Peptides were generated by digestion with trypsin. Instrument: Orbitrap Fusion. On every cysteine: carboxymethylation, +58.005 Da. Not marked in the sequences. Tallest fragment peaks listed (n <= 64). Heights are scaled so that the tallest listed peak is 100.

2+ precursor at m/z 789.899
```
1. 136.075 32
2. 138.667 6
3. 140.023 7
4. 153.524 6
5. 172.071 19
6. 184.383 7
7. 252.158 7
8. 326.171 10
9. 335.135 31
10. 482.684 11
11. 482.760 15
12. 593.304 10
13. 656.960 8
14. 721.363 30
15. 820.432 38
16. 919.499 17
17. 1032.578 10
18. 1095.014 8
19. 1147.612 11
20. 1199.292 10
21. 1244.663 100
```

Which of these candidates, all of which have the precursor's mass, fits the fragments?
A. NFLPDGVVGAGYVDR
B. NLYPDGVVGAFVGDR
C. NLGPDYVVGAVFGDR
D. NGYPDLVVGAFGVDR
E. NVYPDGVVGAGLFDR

(D)

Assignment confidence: firm
Peak assignments: Y immonium 136.075, b2 172.071, int. PDL 326.171, b3 335.135, y5 593.304, y7 721.363, y8 820.432, y9 919.499, y10 1032.578, y11 1147.612, y12 1244.663